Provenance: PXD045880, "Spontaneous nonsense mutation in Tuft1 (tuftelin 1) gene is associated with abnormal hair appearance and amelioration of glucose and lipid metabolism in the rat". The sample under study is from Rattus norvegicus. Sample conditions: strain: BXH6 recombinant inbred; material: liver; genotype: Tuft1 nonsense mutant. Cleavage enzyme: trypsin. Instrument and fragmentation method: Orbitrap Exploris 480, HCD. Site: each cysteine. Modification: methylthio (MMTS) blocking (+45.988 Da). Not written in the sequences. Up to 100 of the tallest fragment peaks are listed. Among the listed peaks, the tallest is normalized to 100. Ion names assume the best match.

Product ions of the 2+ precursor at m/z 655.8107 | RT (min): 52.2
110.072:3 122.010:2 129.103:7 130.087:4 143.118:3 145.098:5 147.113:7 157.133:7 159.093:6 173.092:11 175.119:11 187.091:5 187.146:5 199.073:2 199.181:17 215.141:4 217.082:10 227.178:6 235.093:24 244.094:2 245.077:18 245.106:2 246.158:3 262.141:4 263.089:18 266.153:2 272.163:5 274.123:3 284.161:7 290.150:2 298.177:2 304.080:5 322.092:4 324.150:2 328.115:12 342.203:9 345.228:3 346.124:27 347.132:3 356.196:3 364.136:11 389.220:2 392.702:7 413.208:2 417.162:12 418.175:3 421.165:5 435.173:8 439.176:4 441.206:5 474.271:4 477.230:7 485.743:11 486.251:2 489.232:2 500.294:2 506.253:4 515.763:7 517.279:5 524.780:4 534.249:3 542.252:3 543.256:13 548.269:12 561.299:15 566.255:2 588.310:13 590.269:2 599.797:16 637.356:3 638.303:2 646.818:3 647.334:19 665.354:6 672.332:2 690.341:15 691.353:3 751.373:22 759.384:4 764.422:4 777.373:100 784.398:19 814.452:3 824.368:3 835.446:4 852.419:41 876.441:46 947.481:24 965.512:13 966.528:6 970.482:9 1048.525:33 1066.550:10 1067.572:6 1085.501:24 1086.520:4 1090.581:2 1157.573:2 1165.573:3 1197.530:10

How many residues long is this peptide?
12 residues.

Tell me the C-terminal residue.
Arginine, i.e. R.

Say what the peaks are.
mz,ion
175.12,y1
246.16,y2
345.23,y3
474.27,y4
561.30,y5
690.34,y6
777.37,y7
876.44,y8
947.48,y9
1048.53,y10
1197.53,y11
263.09,b2
364.14,b3
435.17,b4
534.25,b5
672.33,y6-H2O
515.76,y10-H2O++
590.27,y11-H2O++
245.08,b2-H2O
346.12,b3-H2O
417.16,b4-H2O
235.09,a2
145.10,int TA-CO
173.09,int TA
199.07,int SE-H2O
217.08,int SE
272.16,int TAV
304.08,int CTA-H2O
322.09,int CTA

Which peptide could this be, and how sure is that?
LCTAVSESEVAR (prob. 99%)
Likely co-fragmented peptide: DETLTYAQVDR (2+, m/z 655.82): y5 588.31, y6 751.37, y7 852.42, y8 965.51, y9 1066.55